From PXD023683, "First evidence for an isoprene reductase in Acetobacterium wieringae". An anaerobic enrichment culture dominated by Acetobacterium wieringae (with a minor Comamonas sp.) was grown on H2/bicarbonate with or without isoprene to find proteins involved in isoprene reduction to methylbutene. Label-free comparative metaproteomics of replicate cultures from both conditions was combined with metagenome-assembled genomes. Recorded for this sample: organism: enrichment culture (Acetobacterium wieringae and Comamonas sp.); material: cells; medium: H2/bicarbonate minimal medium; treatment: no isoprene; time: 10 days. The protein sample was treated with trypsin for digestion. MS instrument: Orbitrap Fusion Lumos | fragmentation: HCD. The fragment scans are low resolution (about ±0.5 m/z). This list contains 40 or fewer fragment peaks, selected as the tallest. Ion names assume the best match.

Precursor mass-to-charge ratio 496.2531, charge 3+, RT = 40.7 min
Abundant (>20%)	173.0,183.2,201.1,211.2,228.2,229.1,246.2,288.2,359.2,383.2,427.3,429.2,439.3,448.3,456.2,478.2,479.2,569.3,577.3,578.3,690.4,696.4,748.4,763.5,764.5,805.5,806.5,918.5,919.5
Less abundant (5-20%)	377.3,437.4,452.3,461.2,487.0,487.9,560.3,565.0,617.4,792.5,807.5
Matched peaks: 246.2 y2+ +VK | 377.3 y3+ +M | 448.3 y4+ +A | 577.3 y5+ +E | 690.4 y6+ +I | 805.5 y7+ +D | 918.5 y8+ +I | 565.0 y10++ +PI | 173.0 b2+ +GD | 288.2 b3+ +D | 359.2 b4+ +A | 456.2 b5+ +P | 569.3 b6+ +I | 228.2 y2-H2O+ | 560.3 y5-NH3+ | 578.3 y5+ isotope | 806.5 y7+ isotope | 919.5 y8+ isotope
Peptide candidates: {"GDDAPIIDIEAMVK": 0.99}
Modified residues: none
Calculated monoisotopic mass: 1485.7385 Da
Error: -0.7 ppm
Intensity explained: 52%
Bonds covered: 11 of 13
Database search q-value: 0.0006
Stretches of unproven order: G1-D2, V13-K14